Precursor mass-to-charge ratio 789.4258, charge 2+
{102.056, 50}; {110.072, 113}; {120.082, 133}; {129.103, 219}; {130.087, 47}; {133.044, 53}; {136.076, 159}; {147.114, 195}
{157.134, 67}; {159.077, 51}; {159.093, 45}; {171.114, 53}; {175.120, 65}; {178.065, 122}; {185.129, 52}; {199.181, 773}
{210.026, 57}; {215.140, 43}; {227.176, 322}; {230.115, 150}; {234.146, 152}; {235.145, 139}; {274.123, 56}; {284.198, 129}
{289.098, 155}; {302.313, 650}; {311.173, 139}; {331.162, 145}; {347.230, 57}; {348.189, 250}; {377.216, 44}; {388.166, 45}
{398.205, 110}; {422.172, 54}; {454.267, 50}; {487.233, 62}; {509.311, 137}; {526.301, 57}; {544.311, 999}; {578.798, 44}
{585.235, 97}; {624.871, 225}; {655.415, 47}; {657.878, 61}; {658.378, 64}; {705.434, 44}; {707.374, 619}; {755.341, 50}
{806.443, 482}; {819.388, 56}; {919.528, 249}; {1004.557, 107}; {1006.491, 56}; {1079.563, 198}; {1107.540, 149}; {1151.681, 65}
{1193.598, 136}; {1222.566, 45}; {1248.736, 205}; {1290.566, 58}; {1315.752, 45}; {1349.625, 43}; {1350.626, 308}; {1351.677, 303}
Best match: LIGTNC[Carbamidomethyl]IVYPVNSK
Chance of being right: 99%
Competing matches: -
PTMs: carbamidomethylation on C6 | Monoisotopic mass: 1576.8283 Da | Intensity explained: 60% | Bond coverage: 11 of 13 | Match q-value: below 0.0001 | Species: Bos taurus | Stretches of unproven order: P10-V11
Peak labels: 544.311 [y_5], 199.181 [a_2], 707.374 [y_6], 806.443 [y_7], 227.176 [b_2], 1351.677 [y_12], 348.189 [y_3], 919.528 [y_8], 129.103 [y_1-H2O], 1079.563 [y_9], 147.114 [y_1], 136.076 [imm Y], 234.146 [y_2], 331.162 [y_3-NH3], 311.173 [int(PVN)], 1193.598 [y_10], 284.198 [b_3], 398.205 [int(PVNS)], 487.233 [int(NC[Carbamidomethyl]IV)], 526.301 [y_5-H2O], 274.123 [int(C[Carbamidomethyl]I)], 133.044 [imm C(cam)], 171.114 [int(IG)], 159.077 [int(GT)], 130.087 [y_1-NH3], 388.166 [int(NC[Carbamidomethyl]I)]

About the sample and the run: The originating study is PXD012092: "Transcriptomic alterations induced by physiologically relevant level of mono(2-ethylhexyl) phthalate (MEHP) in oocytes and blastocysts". Sample species: Bos taurus. Sample conditions: material: in vitro matured oocytes (pool of 200). Protease: trypsin. The spectra were recorded on Q Exactive.